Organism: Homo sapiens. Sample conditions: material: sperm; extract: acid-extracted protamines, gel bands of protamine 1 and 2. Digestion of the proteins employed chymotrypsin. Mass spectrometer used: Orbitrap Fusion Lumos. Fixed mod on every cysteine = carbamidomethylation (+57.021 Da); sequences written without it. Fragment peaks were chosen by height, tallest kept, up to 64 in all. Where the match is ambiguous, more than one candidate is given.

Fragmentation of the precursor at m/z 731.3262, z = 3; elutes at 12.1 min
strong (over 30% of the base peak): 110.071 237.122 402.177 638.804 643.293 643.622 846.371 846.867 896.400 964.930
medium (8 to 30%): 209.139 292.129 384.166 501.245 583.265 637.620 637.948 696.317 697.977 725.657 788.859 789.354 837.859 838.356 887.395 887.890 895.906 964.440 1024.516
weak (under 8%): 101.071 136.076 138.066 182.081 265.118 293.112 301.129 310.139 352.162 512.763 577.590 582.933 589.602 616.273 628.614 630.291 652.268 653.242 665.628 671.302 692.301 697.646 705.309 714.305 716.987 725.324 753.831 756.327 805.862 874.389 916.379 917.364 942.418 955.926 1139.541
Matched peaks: [(402.177, "b(3)"), (846.867, "y(14)++ isotope"), (110.071, "H immonium"), (237.122, "a(2)"), (643.293, "y(16)+++"), (638.804, "y(10)++"), (846.371, "y(14)++"), (895.906, "y(15)++"), (789.354, "y(13)++ isotope"), (838.356, "y(14)-NH3++ isotope"), (887.890, "y(15)-NH3++ isotope"), (964.440, "y(16)++"), (501.245, "b(4)"), (837.859, "y(14)-NH3++"), (696.317, "y(11)++"), (725.657, "precursor-NH3+++"), (384.166, "b(3)-H2O"), (788.859, "y(13)++"), (887.395, "y(15)-NH3++"), (1024.516, "y(8)"), (697.977, "y(17)+++ isotope"), (292.129, "y(2)-H2O"), (352.162, "internal HVD"), (1139.541, "y(9)"), (136.076, "Y immonium"), (301.129, "internal YH"), (265.118, "b(2)"), (293.112, "y(2)-NH3"), (512.763, "y(8)++"), (616.273, "b(5)"), (955.926, "y(16)-NH3++"), (310.139, "y(2)"), (630.291, "y(10)-NH3++"), (182.081, "y(1)"), (725.324, "precursor-H2O+++"), (916.379, "b(8)"), (697.646, "y(17)+++"), (101.071, "Q immonium")]
Peptide call: TYHVDANDHDQSRKSQQY - good
Formula: C91H134N30O34
Bonds covered: 11 of 17
Neutral mass: 2190.957 Da
Order not fixed by the main ion series: A6-N7, Q11-Q16